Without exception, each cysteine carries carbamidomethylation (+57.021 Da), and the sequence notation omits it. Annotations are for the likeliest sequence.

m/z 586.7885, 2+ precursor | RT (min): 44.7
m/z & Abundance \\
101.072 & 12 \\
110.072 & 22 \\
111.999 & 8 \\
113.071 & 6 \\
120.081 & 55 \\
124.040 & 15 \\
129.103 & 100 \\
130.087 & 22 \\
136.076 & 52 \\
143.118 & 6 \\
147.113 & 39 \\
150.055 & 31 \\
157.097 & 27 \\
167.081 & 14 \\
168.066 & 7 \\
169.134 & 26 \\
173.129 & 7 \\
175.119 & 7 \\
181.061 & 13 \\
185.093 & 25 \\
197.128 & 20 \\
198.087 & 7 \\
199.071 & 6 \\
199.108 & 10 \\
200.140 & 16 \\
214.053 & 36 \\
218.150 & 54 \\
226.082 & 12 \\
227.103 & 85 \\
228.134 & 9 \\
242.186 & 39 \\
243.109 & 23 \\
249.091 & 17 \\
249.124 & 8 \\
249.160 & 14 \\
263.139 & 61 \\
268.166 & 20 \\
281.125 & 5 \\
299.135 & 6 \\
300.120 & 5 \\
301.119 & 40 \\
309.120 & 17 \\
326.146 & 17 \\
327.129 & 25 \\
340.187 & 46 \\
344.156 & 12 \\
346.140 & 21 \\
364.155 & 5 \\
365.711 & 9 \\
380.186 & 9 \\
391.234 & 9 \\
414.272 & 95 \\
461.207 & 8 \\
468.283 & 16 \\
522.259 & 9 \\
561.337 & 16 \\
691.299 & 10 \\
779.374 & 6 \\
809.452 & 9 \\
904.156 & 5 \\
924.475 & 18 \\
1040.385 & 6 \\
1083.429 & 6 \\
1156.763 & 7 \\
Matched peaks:
* 147.113 = y1 +K
* 218.150 = y2 +A
* 414.272 = y4 +PV
* 561.337 = y5 +F
* 809.452 = y7 +TF
* 924.475 = y8 +D
* 249.091 = b2 +TM(+15.99)
* 129.103 = y1-H2O
* 130.087 = y1-NH3
* 200.140 = y2-H2O
* 185.093 = b2-CH4SO
* 300.120 = b3-CH4SO
* 268.166 = internal PVA
* 120.081 = imm F
Best match: TM(+15.99)DTFFPVAK
Reliability: 0.99
Modifications: oxidation on M2
Molecular formula: C54H81N11O16S
Monoisotopic mass: 1171.5583 Da
Mass error: +3.5 ppm
Explained intensity: 36%
Cleavages seen: 6 of 9
Protein match: V-type ATP synthase alpha chain (atpA, S6A0N7)
Protein positions: 222-231
Precursor neutral mass: 1171.562 Da
Order taken from the database: T1-M2, T4-F5, P7-V8

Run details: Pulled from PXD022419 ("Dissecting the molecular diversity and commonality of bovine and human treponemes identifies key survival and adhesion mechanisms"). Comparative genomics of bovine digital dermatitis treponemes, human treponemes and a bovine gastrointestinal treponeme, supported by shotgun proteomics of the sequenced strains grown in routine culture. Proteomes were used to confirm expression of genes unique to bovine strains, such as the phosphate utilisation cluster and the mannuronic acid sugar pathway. Proteins were digested with trypsin. The instrument in this experiment was Q Exactive.